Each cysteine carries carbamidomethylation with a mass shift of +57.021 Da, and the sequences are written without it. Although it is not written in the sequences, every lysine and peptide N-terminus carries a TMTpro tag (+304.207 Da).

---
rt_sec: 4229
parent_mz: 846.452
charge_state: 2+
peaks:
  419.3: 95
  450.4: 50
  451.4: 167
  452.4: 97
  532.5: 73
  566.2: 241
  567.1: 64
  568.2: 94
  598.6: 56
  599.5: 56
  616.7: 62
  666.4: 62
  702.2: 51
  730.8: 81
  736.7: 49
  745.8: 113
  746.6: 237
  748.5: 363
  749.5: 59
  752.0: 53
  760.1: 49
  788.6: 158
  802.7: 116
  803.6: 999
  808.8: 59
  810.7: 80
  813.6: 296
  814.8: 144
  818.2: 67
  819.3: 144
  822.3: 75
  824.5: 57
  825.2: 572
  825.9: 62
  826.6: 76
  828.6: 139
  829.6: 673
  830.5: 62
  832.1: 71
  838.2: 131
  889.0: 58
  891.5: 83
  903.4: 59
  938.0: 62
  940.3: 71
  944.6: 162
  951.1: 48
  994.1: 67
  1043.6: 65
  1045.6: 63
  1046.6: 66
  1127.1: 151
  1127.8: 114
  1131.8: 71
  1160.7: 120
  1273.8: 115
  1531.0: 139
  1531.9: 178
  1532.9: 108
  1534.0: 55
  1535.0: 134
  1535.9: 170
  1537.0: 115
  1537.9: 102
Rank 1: NLSEVPQCVWR, 90%
Share of listed intensity explained: 21% | Bond coverage: 3 of 10 | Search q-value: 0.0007 | Protein match: Leucine-rich repeat-containing protein 40 (LRRC40, Q9H9A6) | Residues: 47-57 | Taxon: Homo sapiens | Measured neutral mass: 1690.889 Da
Fragment ions:
944.6 y7
1160.7 y9
1273.8 y10
419.3 b1
532.5 b2
828.6 y6-NH3
829.6 b5-H2O
748.5 y5 or b4
830.5 b5-H2O M+1

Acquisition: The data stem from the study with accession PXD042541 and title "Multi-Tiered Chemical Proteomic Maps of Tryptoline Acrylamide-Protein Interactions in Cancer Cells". The sample comes from Homo sapiens. Sample conditions: strain: Ramos; material: cells. The peptides come from proteins digested with trypsin. Note that fragmentation was by CID. Low-resolution MS/MS; allow 0.5 m/z on fragment masses.